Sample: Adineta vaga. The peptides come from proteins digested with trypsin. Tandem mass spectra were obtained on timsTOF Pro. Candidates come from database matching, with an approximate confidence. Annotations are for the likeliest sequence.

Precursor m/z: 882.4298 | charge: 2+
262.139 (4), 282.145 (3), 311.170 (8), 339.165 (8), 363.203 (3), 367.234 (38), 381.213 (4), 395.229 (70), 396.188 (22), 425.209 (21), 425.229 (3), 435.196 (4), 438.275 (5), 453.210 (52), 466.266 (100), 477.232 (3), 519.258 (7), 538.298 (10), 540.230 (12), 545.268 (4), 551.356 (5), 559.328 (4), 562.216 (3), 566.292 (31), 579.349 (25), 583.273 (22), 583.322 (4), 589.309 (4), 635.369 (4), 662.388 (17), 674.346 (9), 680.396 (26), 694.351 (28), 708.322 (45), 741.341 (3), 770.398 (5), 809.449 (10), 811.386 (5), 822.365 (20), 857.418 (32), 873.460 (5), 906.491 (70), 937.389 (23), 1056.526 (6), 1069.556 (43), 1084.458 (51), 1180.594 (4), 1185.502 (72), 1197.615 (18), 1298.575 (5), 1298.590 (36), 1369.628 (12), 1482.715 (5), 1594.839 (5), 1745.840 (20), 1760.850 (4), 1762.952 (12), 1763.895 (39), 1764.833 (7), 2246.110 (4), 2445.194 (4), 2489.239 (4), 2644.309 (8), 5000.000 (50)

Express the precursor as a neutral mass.
With 1.00728 as the proton mass, (m/z − 1.00728) × 2 = 1762.845 Da.

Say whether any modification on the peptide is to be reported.
Yes (cyclisation to pyroglutamate on the N-terminus).

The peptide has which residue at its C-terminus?
That is lysine (K).

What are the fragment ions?
mz,ion
262.139,y2
540.230,y4
708.322,y6
822.365,y7
937.389,y8
1084.458,y9
1185.502,y10
1298.590,y11
1369.628,y12
1482.715,y13
282.145,b3
395.229,b4
466.266,b5
579.349,b6
680.396,b7
1056.526,b10
662.388,b7-H2O
809.449,b8-H2O
367.234,a4
551.356,a6
477.232,internal LTFD
562.216,internal PADYD

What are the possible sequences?
- [Gln->pyro-Glu]-QGLLALTFDNPADYDK	0.99

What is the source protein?
Aconitate hydratase, mitochondrial (EDS130_LOCUS7616, A0A815U1Z0, Adineta ricciae), residues 718 to 733 (not unique: other genes encoding it, 7).

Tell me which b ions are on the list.
b3, b4, b5, b6, b7 and b10.